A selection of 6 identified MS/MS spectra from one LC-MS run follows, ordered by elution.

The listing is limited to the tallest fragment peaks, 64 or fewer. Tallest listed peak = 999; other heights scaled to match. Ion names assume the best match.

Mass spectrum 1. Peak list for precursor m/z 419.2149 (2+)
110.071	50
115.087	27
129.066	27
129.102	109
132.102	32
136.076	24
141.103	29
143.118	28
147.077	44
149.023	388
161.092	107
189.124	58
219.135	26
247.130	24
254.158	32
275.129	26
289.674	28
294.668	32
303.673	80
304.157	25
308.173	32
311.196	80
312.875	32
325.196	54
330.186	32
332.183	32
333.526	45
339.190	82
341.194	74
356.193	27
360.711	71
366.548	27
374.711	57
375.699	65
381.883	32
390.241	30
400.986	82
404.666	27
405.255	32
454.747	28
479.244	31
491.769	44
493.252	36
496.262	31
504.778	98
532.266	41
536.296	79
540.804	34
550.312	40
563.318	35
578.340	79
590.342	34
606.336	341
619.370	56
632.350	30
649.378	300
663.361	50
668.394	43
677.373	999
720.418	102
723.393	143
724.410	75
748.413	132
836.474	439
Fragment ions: imm(H) at 110.07; y1+ at 132.10; a2+ at 147.08; y2+ at 219.14; y4++ at 247.13; y5-H2O++ at 294.67; y5++ at 303.67; y6++ at 332.18; y3+ at 356.19; y7++ at 375.70; y4+ at 493.25; y5+ at 606.34; y6+ at 663.36
ID: SSGLHHSL
How sure: secure
Precursor error: +1.4 ppm | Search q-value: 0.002 | Order not shown by the fragments: none

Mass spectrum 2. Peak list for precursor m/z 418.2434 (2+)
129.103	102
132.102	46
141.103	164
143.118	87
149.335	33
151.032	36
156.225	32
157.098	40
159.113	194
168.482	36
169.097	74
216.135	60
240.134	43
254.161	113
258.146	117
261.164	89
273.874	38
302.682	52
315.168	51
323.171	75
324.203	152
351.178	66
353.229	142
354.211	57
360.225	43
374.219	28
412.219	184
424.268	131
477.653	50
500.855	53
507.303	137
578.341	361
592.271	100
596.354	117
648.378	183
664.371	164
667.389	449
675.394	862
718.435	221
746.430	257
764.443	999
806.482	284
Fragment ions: y3-H2O+ at 240.13; b2+ at 254.16; y3+ at 258.15; b5++ at 261.16; y4+ at 315.17; PGPA internal at 323.17; y5+ at 412.22; b4+ at 424.27; b6+ at 578.34; b7+ at 675.39; a8+ at 718.44; b8+ at 746.43
ID: RPLGPGPAA
How sure: secure
Precursor error: +1.3 ppm | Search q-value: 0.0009 | Order not shown by the fragments: R1-P2, L3-G4

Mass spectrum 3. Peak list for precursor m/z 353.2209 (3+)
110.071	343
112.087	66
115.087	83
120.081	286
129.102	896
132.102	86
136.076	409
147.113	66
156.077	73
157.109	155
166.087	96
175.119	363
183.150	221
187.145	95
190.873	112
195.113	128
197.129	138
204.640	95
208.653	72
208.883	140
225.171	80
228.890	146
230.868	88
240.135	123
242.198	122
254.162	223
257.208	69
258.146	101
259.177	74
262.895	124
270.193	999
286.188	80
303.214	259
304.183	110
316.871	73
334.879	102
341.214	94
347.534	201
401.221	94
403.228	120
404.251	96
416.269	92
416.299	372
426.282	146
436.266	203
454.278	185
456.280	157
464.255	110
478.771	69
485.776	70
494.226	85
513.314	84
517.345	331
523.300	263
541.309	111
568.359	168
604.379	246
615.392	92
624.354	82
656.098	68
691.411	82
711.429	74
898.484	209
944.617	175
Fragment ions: imm(R-NH3) at 112.09; y1-H2O+ at 157.11; y1+ at 175.12; y3++ at 208.65; a2+ at 242.20; y4++ at 259.18; b2+ at 270.19; y2-NH3+ at 286.19; y2+ at 303.21; y3+ at 416.30; a4+ at 426.28; b4-H2O+ at 436.27; b4+ at 454.28; a5+ at 513.31; y4+ at 517.35; b5-H2O+ at 523.30; b5+ at 541.31; y5+ at 604.38; y6+ at 691.41
ID: RLPSSTLKR
How sure: secure
Precursor error: +0.5 ppm | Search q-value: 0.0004 | Order not shown by the fragments: R1-L2

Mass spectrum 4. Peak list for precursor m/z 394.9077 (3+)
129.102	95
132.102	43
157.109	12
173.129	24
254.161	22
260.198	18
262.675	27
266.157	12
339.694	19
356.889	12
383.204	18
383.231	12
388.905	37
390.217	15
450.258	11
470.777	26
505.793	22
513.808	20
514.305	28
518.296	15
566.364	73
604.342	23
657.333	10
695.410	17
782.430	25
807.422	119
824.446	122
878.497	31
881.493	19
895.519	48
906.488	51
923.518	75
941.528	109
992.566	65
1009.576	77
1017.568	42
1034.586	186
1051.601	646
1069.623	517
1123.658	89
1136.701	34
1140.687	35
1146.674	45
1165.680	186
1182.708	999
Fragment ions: y1+ at 132.10; b2+ at 254.16; y2+ at 260.20; b5-NH3++ at 339.69; p-H2O+++ at 388.91; y8++ at 513.81; b4+ at 566.36; b5+ at 695.41; b6-NH3+ at 807.42; b6+ at 824.45; a7+ at 895.52; b7-NH3+ at 906.49; b7+ at 923.52; y8-NH3+ at 1009.58; b8-NH3+ at 1034.59; p+ at 1182.71
ID: RPRREEVKL
How sure: secure
Precursor error: +1.7 ppm | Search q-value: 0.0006 | Order not shown by the fragments: none

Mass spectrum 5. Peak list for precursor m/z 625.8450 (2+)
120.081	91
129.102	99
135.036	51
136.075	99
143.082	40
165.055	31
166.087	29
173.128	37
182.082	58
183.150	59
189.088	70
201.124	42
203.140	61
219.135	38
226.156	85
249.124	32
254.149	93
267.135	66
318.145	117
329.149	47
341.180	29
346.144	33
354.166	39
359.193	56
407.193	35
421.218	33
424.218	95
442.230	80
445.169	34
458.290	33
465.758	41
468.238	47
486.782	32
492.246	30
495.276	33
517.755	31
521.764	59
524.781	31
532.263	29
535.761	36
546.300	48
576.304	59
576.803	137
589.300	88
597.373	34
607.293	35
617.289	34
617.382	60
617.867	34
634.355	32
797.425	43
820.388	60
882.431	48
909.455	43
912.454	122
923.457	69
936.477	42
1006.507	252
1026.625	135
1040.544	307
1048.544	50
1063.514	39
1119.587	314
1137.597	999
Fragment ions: imm(Y) at 136.08; AA internal at 143.08; a2+ at 183.15; y2+ at 203.14; PK internal at 226.16; PKD internal at 341.18; KDY internal at 407.19; b9++ at 524.78; y6+ at 634.36; y7+ at 797.43; y8+ at 912.45; y9+ at 1040.54; b9+ at 1048.54; b10+ at 1119.59; y10+ at 1137.60
ID: IPKDYKTMAAL
How sure: secure
Precursor error: +1.1 ppm | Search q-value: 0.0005 | Order not shown by the fragments: K6-A9

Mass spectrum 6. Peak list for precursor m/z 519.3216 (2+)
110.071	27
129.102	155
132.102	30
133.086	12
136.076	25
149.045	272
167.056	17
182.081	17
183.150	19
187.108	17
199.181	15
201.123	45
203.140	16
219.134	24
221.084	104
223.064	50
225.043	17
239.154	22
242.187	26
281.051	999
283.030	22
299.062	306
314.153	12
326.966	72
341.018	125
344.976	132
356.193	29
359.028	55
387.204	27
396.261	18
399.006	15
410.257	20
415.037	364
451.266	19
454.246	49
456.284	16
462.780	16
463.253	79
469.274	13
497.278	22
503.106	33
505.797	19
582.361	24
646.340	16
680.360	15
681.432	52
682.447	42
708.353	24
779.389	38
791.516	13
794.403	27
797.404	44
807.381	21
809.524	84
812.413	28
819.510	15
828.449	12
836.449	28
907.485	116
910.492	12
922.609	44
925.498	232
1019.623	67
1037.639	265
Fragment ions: imm(H) at 110.07; y1+ at 132.10; a2+ at 201.12; y2+ at 219.13; y3+ at 356.19; y7-H2O++ at 396.26; b7++ at 410.26; y4-H2O+ at 451.27; b4+ at 456.28; y4+ at 469.27; y5+ at 582.36; y6+ at 681.43; b6+ at 682.45; y7-H2O+ at 791.52; y7+ at 809.52; b7+ at 819.51; y8+ at 922.61; p+ at 1037.64
ID: DLKVLLHSL
How sure: probable
Precursor error: +0.5 ppm | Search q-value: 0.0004 | Order not shown by the fragments: none

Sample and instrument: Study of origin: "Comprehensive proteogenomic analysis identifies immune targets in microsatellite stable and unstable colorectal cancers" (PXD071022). The sample analysed here came from Homo sapiens. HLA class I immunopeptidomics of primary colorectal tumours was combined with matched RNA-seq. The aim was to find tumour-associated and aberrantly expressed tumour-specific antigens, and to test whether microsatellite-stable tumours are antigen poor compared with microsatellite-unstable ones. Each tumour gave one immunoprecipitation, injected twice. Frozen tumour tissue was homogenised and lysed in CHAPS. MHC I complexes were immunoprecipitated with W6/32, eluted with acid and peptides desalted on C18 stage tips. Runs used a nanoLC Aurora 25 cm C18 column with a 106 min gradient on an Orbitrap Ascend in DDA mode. Experimental condition: material: primary tumor tissue (colon); clinical group: colorectal adenocarcinoma; extract: HLA class I peptides (W6/32 immunoprecipitation). Peptides analyzed as is, no protease digest. What were the spectra measured on? Orbitrap Ascend.